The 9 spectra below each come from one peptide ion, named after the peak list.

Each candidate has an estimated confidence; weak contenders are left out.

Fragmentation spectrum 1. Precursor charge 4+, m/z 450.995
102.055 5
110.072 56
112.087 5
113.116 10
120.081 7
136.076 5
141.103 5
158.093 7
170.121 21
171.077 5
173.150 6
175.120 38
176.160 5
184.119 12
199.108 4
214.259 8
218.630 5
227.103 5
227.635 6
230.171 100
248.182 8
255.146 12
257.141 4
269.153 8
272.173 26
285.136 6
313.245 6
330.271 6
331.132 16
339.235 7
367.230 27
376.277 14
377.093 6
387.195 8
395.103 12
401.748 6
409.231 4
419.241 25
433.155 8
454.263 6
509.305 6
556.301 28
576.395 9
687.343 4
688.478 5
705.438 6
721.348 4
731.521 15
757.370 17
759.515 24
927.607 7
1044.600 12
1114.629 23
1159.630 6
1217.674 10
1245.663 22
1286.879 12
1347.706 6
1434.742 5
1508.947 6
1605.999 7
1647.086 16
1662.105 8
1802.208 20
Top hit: [TMT6plex]-HSTSDK[TMT6plex]MHFPR
Confidence: 99%
Source protein: Inactive tyrosine-protein kinase 7 (PTK7, Q13308)
Species: Homo sapiens
Neutral mass: 1799.951 Da
Peak annotations:
102.055 5 none
110.072 56 H immonium
112.087 5 R-17 immonium
113.116 10 none
120.081 7 F immonium
136.076 5 none
141.103 5 none
158.093 7 y(1)-17
170.121 21 none
171.077 5 none
173.150 6 none
175.120 38 y(1)
176.160 5 none
184.119 12 b(1)^2+
199.108 4 none
214.259 8 none
218.630 5 b(2)-18^2+
227.103 5 none
227.635 6 b(2)^2+
230.171 100 cleaved tag
248.182 8 none
255.146 12 y(2)-17
257.141 4 int. HF-28
269.153 8 b(3)-18^2+
272.173 26 y(2)
285.136 6 int. HF
313.245 6 none
330.271 6 none
331.132 16 none
339.235 7 a(1)
367.230 27 b(1)
376.277 14 none
377.093 6 none
387.195 8 none
395.103 12 none
401.748 6 none
409.231 4 none
419.241 25 y(3)
433.155 8 none
454.263 6 b(2)
509.305 6 none
556.301 28 y(4)
576.395 9 none
687.343 4 y(5)
688.478 5 none
705.438 6 none
721.348 4 none
731.521 15 none
757.370 17 b(5)
759.515 24 none
927.607 7 none
1044.600 12 y(6)
1114.629 23 b(6)
1159.630 6 y(7)
1217.674 10 a(7)
1245.663 22 b(7)
1286.879 12 none
1347.706 6 y(9)
1434.742 5 y(10)
1508.947 6 none
1605.999 7 none
1647.086 16 none
1662.105 8 none
1802.208 20 none

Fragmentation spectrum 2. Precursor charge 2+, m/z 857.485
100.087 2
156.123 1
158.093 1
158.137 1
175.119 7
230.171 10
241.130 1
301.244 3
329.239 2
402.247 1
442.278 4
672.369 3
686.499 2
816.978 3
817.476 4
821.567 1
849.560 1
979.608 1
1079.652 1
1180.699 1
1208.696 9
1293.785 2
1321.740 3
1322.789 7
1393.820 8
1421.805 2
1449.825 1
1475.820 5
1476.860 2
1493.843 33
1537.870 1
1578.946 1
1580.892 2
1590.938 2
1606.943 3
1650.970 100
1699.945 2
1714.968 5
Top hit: [TMT6plex]-VK[TMT6plex]YETELAM[Oxidation]R
Confidence: 90%
Source protein: Keratin, type I cytoskeletal 18 (KRT18, P05783)
Species: Homo sapiens
Neutral mass: 1712.955 Da
Peak annotations:
100.087 2 none
156.123 1 none
158.093 1 y(1)-17
158.137 1 none
175.119 7 y(1)
230.171 10 cleaved tag
241.130 1 none
301.244 3 a(1)
329.239 2 b(1)
402.247 1 none
442.278 4 y(4)-64
672.369 3 y(6)-64
686.499 2 b(2)
816.978 3 none
817.476 4 none
821.567 1 a(3)
849.560 1 b(3)
979.608 1 none
1079.652 1 b(5)
1180.699 1 a(6)
1208.696 9 b(6)
1293.785 2 none
1321.740 3 y(9)-64
1322.789 7 none
1393.820 8 none
1421.805 2 none
1449.825 1 none
1475.820 5 none
1476.860 2 none
1493.843 33 none
1537.870 1 none
1578.946 1 none
1580.892 2 none
1590.938 2 none
1606.943 3 none
1650.970 100 none
1699.945 2 none
1714.968 5 none

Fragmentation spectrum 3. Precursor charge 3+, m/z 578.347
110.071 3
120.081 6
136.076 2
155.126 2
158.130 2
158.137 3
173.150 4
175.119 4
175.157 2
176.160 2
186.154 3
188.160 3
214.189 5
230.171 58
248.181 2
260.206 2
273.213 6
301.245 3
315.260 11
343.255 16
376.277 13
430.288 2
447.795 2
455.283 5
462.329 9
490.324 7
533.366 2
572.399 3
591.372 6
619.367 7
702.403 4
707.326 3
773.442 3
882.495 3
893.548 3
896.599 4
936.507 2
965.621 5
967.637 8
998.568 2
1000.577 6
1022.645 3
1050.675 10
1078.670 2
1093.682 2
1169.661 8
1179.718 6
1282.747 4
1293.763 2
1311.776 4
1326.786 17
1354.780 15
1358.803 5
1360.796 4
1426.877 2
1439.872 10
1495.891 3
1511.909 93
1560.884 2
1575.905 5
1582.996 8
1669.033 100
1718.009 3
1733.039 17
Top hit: [TMT6plex]-LFEM[Oxidation]AYK[TMT6plex]K[TMT6plex]
Confidence: 99%
Source protein: Stress-70 protein, mitochondrial (HSPA9, P38646)
Species: Homo sapiens
Neutral mass: 1732.019 Da
Peak annotations:
110.071 3 none
120.081 6 F immonium
136.076 2 Y immonium
155.126 2 none
158.130 2 none
158.137 3 none
173.150 4 none
175.119 4 none
175.157 2 none
176.160 2 none
186.154 3 none
188.160 3 none
214.189 5 none
230.171 58 cleaved tag
248.181 2 none
260.206 2 none
273.213 6 none
301.245 3 none
315.260 11 a(1)
343.255 16 b(1)
376.277 13 y(1)
430.288 2 none
447.795 2 none
455.283 5 none
462.329 9 a(2)
490.324 7 b(2)
533.366 2 none
572.399 3 none
591.372 6 a(3)
619.367 7 b(3)
702.403 4 b(4)-64
707.326 3 none
773.442 3 b(5)-64
882.495 3 none
893.548 3 none
896.599 4 y(3)
936.507 2 b(6)-64
965.621 5 none
967.637 8 y(4)
998.568 2 none
1000.577 6 none
1022.645 3 none
1050.675 10 y(5)-64
1078.670 2 none
1093.682 2 none
1169.661 8 none
1179.718 6 y(6)-64
1282.747 4 none
1293.763 2 b(7)-64
1311.776 4 none
1326.786 17 y(7)-64
1354.780 15 none
1358.803 5 none
1360.796 4 none
1426.877 2 none
1439.872 10 none
1495.891 3 none
1511.909 93 none
1560.884 2 none
1575.905 5 none
1582.996 8 none
1669.033 100 none
1718.009 3 none
1733.039 17 precursor

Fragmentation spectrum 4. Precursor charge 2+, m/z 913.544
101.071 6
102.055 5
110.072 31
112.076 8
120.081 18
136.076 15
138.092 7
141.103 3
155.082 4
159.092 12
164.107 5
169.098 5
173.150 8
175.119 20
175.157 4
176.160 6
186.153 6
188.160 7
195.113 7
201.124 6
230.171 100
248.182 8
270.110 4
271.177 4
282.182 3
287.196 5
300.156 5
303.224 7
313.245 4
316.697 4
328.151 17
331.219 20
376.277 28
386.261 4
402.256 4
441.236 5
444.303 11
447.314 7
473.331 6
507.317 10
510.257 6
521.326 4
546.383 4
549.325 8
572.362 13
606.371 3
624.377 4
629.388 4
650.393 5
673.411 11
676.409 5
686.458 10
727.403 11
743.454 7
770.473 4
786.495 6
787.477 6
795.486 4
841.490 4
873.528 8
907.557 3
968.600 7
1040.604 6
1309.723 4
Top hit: [TMT6plex]-TLQTISLLGYMK[TMT6plex]
Confidence: 99%
Source protein: SWI/SNF-related matrix-associated actin-dependent regulator of chromatin subfamily A member 5 (SMARCA5, O60264)
Species: Homo sapiens
Neutral mass: 1825.073 Da
Peak annotations:
101.071 6 Q immonium
102.055 5 none
110.072 31 none
112.076 8 none
120.081 18 none
136.076 15 Y immonium
138.092 7 none
141.103 3 none
155.082 4 none
159.092 12 none
164.107 5 none
169.098 5 none
173.150 8 none
175.119 20 none
175.157 4 none
176.160 6 none
186.153 6 none
188.160 7 none
195.113 7 none
201.124 6 none
230.171 100 cleaved tag
248.182 8 none
270.110 4 none
271.177 4 none
282.182 3 none
287.196 5 none
300.156 5 none
303.224 7 a(1)
313.245 4 none
316.697 4 none
328.151 17 none
331.219 20 b(1)
376.277 28 y(1)
386.261 4 none
402.256 4 none
441.236 5 none
444.303 11 b(2)
447.314 7 none
473.331 6 none
507.317 10 y(2)
510.257 6 none
521.326 4 none
546.383 4 none
549.325 8 none
572.362 13 b(3)
606.371 3 none
624.377 4 none
629.388 4 none
650.393 5 none
673.411 11 b(4)
676.409 5 none
686.458 10 none
727.403 11 y(4)
743.454 7 none
770.473 4 none
786.495 6 b(5)
787.477 6 none
795.486 4 none
841.490 4 none
873.528 8 b(6)
907.557 3 none
968.600 7 b(7)-18
1040.604 6 y(7)
1309.723 4 none

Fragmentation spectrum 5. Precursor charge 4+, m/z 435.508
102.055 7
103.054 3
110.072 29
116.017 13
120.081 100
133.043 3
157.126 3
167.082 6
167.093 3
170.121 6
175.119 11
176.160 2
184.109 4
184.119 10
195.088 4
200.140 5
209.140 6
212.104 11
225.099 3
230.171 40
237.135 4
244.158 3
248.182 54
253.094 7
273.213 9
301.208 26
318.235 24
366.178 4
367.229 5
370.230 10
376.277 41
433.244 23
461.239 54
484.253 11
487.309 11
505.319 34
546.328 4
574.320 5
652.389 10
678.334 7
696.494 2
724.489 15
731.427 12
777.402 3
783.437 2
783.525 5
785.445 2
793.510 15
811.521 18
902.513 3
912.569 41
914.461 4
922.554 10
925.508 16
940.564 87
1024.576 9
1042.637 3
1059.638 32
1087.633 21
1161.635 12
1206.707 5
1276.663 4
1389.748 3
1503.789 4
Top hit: [TMT6plex]-HK[TMT6plex]SEFFEK[TMT6plex]
Confidence: 99%
Source protein: Damage-control phosphatase ARMT1 (ARMT1, Q9H993)
Species: Homo sapiens
Neutral mass: 1738.003 Da
Peak annotations:
102.055 7 E immonium
103.054 3 none
110.072 29 H immonium
116.017 13 none
120.081 100 F immonium
133.043 3 none
157.126 3 none
167.082 6 none
167.093 3 none
170.121 6 none
175.119 11 none
176.160 2 none
184.109 4 none
184.119 10 b(1)^2+
195.088 4 none
200.140 5 none
209.140 6 none
212.104 11 none
225.099 3 none
230.171 40 cleaved tag
237.135 4 none
244.158 3 y(2)-18^2+
248.182 54 none
253.094 7 none
273.213 9 none
301.208 26 none
318.235 24 none
366.178 4 none
367.229 5 b(1)
370.230 10 none
376.277 41 y(1)
433.244 23 none
461.239 54 none
484.253 11 none
487.309 11 y(2)-18
505.319 34 y(2)
546.328 4 none
574.320 5 none
652.389 10 y(3)
678.334 7 none
696.494 2 a(2)
724.489 15 b(2)
731.427 12 none
777.402 3 none
783.437 2 none
783.525 5 a(3)
785.445 2 none
793.510 15 b(3)-18
811.521 18 b(3)
902.513 3 none
912.569 41 a(4)
914.461 4 none
922.554 10 b(4)-18
925.508 16 none
940.564 87 b(4)
1024.576 9 none
1042.637 3 none
1059.638 32 a(5)
1087.633 21 b(5)
1161.635 12 none
1206.707 5 none
1276.663 4 none
1389.748 3 none
1503.789 4 none

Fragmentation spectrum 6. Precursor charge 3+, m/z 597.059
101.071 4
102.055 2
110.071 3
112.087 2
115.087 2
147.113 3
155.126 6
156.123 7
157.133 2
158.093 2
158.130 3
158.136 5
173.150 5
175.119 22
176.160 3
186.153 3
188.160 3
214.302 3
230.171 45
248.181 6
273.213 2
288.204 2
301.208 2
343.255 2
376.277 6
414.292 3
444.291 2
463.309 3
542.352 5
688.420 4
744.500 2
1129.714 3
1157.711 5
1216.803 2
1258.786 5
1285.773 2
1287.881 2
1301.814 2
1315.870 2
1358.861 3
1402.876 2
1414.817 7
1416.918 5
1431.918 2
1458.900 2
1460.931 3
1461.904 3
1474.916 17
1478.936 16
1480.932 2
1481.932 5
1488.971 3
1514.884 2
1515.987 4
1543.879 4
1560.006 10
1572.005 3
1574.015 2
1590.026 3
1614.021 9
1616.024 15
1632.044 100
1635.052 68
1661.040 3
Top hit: [TMT6plex]-ASNK[TMT6plex]K[TMT6plex]VTVVR
Confidence: 90%
Source protein: Eukaryotic translation initiation factor 2D (EIF2D, P41214)
Species: Homo sapiens
Neutral mass: 1788.155 Da
Peak annotations:
101.071 4 none
102.055 2 none
110.071 3 none
112.087 2 R-17 immonium
115.087 2 none
147.113 3 none
155.126 6 none
156.123 7 none
157.133 2 none
158.093 2 y(1)-17
158.130 3 none
158.136 5 none
173.150 5 none
175.119 22 y(1)
176.160 3 none
186.153 3 none
188.160 3 none
214.302 3 none
230.171 45 cleaved tag
248.181 6 none
273.213 2 a(1)
288.204 2 none
301.208 2 b(1)
343.255 2 none
376.277 6 none
414.292 3 none
444.291 2 none
463.309 3 none
542.352 5 none
688.420 4 none
744.500 2 none
1129.714 3 none
1157.711 5 none
1216.803 2 b(5)
1258.786 5 none
1285.773 2 none
1287.881 2 y(7)
1301.814 2 none
1315.870 2 b(6)
1358.861 3 none
1402.876 2 none
1414.817 7 none
1416.918 5 b(7)
1431.918 2 none
1458.900 2 none
1460.931 3 none
1461.904 3 none
1474.916 17 none
1478.936 16 none
1480.932 2 none
1481.932 5 none
1488.971 3 y(9)
1514.884 2 none
1515.987 4 b(8)
1543.879 4 none
1560.006 10 none
1572.005 3 none
1574.015 2 none
1590.026 3 none
1614.021 9 none
1616.024 15 none
1632.044 100 none
1635.052 68 none
1661.040 3 none

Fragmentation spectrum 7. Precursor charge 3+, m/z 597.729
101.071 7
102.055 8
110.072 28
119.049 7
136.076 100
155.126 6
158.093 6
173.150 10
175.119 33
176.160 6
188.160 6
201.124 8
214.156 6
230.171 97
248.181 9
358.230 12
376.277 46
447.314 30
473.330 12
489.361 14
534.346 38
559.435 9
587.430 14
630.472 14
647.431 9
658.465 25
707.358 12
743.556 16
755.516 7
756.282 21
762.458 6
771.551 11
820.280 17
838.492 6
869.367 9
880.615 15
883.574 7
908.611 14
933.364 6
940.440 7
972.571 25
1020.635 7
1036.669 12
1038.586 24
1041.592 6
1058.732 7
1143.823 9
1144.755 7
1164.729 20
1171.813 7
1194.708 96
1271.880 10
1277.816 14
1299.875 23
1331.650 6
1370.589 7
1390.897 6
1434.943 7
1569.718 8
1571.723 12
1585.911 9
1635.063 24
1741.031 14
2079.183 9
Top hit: [TMT6plex]-K[TMT6plex]AIHQQILLLR
Confidence: 99%
Source protein: TBC1 domain family member 4 (TBC1D4, O60343)
Species: Homo sapiens
Neutral mass: 1790.165 Da
Peak annotations:
101.071 7 Q immonium
102.055 8 none
110.072 28 H immonium
119.049 7 none
136.076 100 none
155.126 6 none
158.093 6 y(1)-17
173.150 10 none
175.119 33 y(1)
176.160 6 none
188.160 6 none
201.124 8 none
214.156 6 none
230.171 97 cleaved tag
248.181 9 none
358.230 12 none
376.277 46 none
447.314 30 none
473.330 12 none
489.361 14 none
534.346 38 none
559.435 9 a(1)
587.430 14 b(1)
630.472 14 a(2)
647.431 9 none
658.465 25 b(2)
707.358 12 none
743.556 16 a(3)
755.516 7 y(6)
756.282 21 none
762.458 6 none
771.551 11 b(3)
820.280 17 none
838.492 6 none
869.367 9 none
880.615 15 a(4)
883.574 7 y(7)
908.611 14 b(4)
933.364 6 none
940.440 7 none
972.571 25 none
1020.635 7 y(8)
1036.669 12 b(5)
1038.586 24 none
1041.592 6 none
1058.732 7 none
1143.823 9 none
1144.755 7 none
1164.729 20 b(6)
1171.813 7 none
1194.708 96 none
1271.880 10 none
1277.816 14 b(7)
1299.875 23 none
1331.650 6 none
1370.589 7 none
1390.897 6 b(8)
1434.943 7 none
1569.718 8 none
1571.723 12 none
1585.911 9 none
1635.063 24 none
1741.031 14 none
2079.183 9 none

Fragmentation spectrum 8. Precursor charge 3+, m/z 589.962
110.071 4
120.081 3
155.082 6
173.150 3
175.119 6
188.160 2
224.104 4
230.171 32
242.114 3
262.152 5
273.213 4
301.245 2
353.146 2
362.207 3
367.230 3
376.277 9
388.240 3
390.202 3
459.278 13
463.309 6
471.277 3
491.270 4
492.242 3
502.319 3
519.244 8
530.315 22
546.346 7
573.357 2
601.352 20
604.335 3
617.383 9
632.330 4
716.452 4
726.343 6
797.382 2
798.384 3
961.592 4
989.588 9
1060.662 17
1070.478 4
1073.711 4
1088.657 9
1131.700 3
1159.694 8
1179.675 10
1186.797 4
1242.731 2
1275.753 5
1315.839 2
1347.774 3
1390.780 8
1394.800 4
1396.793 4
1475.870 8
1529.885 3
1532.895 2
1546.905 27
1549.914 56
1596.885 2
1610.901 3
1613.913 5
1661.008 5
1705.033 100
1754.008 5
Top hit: [TMT6plex]-SAAAAPGSEASFTESR
Confidence: 99%
Source protein: Zinc finger protein 608 (ZNF608, Q9ULD9)
Species: Homo sapiens
Neutral mass: 1766.864 Da
Peak annotations:
110.071 4 none
120.081 3 F immonium
155.082 6 none
173.150 3 none
175.119 6 y(1)
188.160 2 none
224.104 4 none
230.171 32 cleaved tag
242.114 3 none
262.152 5 y(2)
273.213 4 none
301.245 2 none
353.146 2 none
362.207 3 none
367.230 3 none
376.277 9 none
388.240 3 b(2)
390.202 3 none
459.278 13 b(3)
463.309 6 none
471.277 3 none
491.270 4 none
492.242 3 y(4)
502.319 3 a(4)
519.244 8 none
530.315 22 b(4)
546.346 7 none
573.357 2 a(5)
601.352 20 b(5)
604.335 3 none
617.383 9 none
632.330 4 none
716.452 4 none
726.343 6 y(6)
797.382 2 y(7)
798.384 3 none
961.592 4 none
989.588 9 none
1060.662 17 none
1070.478 4 y(10)
1073.711 4 none
1088.657 9 none
1131.700 3 none
1159.694 8 none
1179.675 10 none
1186.797 4 none
1242.731 2 none
1275.753 5 none
1315.839 2 none
1347.774 3 none
1390.780 8 none
1394.800 4 none
1396.793 4 none
1475.870 8 none
1529.885 3 none
1532.895 2 none
1546.905 27 none
1549.914 56 none
1596.885 2 none
1610.901 3 none
1613.913 5 none
1661.008 5 none
1705.033 100 none
1754.008 5 none

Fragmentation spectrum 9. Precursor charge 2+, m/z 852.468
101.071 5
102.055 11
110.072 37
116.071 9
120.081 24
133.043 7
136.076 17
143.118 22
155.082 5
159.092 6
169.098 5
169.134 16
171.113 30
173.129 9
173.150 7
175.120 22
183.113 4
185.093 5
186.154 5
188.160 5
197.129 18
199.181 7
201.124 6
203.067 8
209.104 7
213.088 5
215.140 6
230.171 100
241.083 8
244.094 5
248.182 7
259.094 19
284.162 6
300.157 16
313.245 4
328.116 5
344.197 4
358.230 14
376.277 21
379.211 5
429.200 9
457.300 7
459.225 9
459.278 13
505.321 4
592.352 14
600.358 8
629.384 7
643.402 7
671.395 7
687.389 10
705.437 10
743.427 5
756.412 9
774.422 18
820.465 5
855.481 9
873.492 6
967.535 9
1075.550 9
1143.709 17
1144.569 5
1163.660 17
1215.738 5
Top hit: [TMT6plex]-QVTESVSDSITVLP
Confidence: 90%
Source protein: Protein CutA (CUTA, O60888)
Species: Homo sapiens
Neutral mass: 1702.921 Da
Peak annotations:
101.071 5 Q immonium
102.055 11 E immonium
110.072 37 none
116.071 9 y(1)
120.081 24 none
133.043 7 none
136.076 17 none
143.118 22 none
155.082 5 none
159.092 6 none
169.098 5 none
169.134 16 none
171.113 30 none
173.129 9 none
173.150 7 none
175.120 22 none
183.113 4 none
185.093 5 none
186.154 5 none
188.160 5 none
197.129 18 none
199.181 7 none
201.124 6 none
203.067 8 none
209.104 7 none
213.088 5 none
215.140 6 none
230.171 100 cleaved tag
241.083 8 none
244.094 5 none
248.182 7 none
259.094 19 none
284.162 6 none
300.157 16 none
313.245 4 none
328.116 5 none
344.197 4 none
358.230 14 b(1)
376.277 21 none
379.211 5 none
429.200 9 none
457.300 7 b(2)
459.225 9 none
459.278 13 none
505.321 4 none
592.352 14 none
600.358 8 none
629.384 7 y(6)
643.402 7 none
671.395 7 none
687.389 10 b(4)
705.437 10 none
743.427 5 none
756.412 9 b(5)-18
774.422 18 b(5)
820.465 5 none
855.481 9 b(6)-18
873.492 6 b(6)
967.535 9 none
1075.550 9 b(8)
1143.709 17 none
1144.569 5 b(9)-18
1163.660 17 none
1215.738 5 none

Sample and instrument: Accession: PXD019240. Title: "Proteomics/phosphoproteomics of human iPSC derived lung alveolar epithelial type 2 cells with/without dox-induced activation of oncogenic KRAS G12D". Sampled organism(s): Homo sapiens. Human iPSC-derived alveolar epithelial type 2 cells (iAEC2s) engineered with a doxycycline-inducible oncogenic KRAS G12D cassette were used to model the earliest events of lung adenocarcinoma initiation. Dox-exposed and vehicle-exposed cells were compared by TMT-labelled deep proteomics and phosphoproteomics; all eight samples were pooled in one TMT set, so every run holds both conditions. Protease used: trypsin. Instrument | Q Exactive HF-X. Peaks come from MaxQuant's processed lists, in which most multiply charged fragments are given as 1+.